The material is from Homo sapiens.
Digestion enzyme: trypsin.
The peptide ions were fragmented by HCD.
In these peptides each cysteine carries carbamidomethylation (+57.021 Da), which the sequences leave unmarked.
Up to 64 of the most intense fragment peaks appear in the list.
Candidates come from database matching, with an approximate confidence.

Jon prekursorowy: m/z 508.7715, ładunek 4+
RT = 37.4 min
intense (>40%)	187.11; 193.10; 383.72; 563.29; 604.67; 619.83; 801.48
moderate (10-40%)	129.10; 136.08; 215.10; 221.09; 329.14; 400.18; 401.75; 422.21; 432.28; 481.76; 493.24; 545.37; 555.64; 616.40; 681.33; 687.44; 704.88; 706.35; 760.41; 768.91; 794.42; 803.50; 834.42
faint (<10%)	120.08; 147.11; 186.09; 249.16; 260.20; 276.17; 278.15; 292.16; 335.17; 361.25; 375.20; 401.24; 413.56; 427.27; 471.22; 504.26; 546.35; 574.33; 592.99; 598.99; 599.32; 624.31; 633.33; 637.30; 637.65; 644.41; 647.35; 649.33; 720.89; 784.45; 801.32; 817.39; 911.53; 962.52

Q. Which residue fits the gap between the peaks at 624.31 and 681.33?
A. For a gap of 57.02, the match is glycine (G), with residue mass 57.02.

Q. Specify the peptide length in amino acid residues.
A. Peptide length = 19 residues.

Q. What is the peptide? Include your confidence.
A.
  GYFKQGIIYKQGGVASGMK: 99%

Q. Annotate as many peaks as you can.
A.
147.11	y1
278.15	y2
335.17	y3
422.21	y4
493.24	y5
649.33	y7
706.35	y8
834.42	y9
481.76	y10++
563.29	y11++
619.83	y12++
413.56	y12+++
704.88	y14++
768.91	y15++
555.64	y16+++
604.67	y17+++
221.09	b2
624.31	b5
681.33	b6
794.42	b7
720.89	b13++
129.10	y1-H2O
817.39	y9-NH3
193.10	a2
186.09	internal-QG
276.17	internal-FK
292.16	internal-YK
427.27	internal-KQGI
120.08	imm(F)
136.08	imm(Y)

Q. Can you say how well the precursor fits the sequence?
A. m/z (calc) = 508.7726; error = -2.1 ppm.